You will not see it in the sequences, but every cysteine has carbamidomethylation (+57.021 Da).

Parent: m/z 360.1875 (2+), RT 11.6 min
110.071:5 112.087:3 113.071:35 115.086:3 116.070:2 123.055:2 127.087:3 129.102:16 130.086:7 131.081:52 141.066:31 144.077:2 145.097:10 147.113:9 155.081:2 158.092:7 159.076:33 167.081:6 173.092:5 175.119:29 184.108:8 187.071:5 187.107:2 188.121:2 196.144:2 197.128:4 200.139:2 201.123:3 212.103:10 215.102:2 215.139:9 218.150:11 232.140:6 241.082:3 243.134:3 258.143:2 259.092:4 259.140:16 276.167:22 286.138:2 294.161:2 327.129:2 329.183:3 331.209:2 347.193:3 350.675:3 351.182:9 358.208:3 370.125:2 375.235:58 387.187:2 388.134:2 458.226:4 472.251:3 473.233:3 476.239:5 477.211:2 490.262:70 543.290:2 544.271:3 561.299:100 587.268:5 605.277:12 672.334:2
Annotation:
175.12  y1 +R
276.17  y2 +T
375.24  y3 +V
490.26  y4 +D
561.30  y5 +A
159.08  b2 +GT
158.09  y1-NH3
259.14  y2-NH3
358.21  y3-NH3
472.25  y4-H2O
473.23  y4-NH3
543.29  y5-H2O
544.27  y5-NH3
141.07  b2-H2O
212.10  b3-H2O
327.13  b4-H2O
131.08  a2
351.18  parent-H2O^2+
145.10  int TA-CO
155.08  int TA-H2O
173.09  int TA
187.07  int AD
187.11  int DV-CO
201.12  int VT
215.10  int DV
286.14  int ADV
387.19  int TADV
112.09  immonium R-NH3
ID: GTADVTR
Confidence in the match: very strong
Modified residues: none
Formula: C28H50N10O12
Calculated mass: 718.3610 Da
Error: -0.7 ppm
Share of listed intensity explained: 72%
Backbone bonds with an ion: 5 of 6
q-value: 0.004
Order taken from the database: G1-T2

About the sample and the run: The sample derives from Bos taurus. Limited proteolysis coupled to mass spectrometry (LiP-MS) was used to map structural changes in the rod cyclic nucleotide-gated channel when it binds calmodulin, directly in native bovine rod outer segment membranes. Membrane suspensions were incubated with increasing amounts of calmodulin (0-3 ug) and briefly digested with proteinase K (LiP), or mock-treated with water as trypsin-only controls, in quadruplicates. Enzymatic digestion was performed using trypsin. Instrument: Orbitrap Exploris 480, HCD.